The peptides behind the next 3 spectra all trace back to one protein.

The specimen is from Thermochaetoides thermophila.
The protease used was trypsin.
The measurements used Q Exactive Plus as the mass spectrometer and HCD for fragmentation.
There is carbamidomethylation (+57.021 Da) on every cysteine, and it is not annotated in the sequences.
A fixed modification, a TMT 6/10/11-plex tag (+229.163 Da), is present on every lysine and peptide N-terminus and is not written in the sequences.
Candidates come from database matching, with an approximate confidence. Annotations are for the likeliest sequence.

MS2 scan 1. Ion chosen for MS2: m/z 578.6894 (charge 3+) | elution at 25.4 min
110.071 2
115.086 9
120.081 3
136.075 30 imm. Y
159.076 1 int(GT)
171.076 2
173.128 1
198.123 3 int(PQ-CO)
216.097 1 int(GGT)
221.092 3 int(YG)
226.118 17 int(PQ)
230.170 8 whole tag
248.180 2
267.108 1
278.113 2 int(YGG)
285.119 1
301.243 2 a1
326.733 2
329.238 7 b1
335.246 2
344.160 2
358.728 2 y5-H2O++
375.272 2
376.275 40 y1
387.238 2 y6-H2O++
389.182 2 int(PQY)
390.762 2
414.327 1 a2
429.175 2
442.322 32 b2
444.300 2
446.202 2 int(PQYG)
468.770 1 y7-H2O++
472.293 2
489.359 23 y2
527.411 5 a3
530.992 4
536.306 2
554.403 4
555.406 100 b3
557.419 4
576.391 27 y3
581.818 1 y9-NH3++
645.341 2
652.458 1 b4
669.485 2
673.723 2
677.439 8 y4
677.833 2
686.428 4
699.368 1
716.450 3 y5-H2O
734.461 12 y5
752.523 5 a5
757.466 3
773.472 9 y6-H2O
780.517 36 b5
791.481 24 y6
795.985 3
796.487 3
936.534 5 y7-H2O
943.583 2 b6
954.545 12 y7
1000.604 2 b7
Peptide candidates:
1. VLIPQYGGTSIK, very high

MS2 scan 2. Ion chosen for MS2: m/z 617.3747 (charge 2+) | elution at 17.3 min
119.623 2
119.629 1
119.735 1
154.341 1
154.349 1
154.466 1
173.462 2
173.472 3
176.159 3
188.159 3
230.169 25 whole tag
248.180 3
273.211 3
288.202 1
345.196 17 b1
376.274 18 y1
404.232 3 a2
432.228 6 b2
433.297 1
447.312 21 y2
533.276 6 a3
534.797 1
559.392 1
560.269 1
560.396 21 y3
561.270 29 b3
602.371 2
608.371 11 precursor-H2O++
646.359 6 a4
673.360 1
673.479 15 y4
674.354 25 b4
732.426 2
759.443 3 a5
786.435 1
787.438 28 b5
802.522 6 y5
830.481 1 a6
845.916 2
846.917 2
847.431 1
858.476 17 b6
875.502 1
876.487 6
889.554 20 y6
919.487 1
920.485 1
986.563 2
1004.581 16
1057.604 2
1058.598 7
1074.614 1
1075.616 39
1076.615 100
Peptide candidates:
1. DSEILAK, very high

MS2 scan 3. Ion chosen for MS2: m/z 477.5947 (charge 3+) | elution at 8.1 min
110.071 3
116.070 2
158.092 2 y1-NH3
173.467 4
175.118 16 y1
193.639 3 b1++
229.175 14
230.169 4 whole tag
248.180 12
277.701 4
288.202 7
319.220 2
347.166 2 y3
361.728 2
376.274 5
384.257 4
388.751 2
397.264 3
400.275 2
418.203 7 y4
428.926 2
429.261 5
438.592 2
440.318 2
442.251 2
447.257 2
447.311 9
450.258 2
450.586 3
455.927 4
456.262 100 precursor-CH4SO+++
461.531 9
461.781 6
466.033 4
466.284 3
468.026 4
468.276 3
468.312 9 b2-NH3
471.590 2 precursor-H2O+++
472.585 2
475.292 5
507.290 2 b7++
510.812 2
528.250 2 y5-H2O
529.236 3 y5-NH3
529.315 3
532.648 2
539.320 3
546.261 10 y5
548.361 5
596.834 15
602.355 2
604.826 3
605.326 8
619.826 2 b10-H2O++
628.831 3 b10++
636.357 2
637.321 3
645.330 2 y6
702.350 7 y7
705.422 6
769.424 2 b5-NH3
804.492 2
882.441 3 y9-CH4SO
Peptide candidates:
1. RVPM[Oxidation]GVQAGDR, very high

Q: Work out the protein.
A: Putative mitochondrial 10 kDa heat shock protein (CTHT_0031390, G0S4L1, Chaetomium thermophilum).

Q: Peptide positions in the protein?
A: RVPMGVQAGDR (63-73), VLIPQYGGTSIK (74-85), DSEILAK (96-102).

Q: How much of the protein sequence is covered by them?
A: 30/105 residues (29%).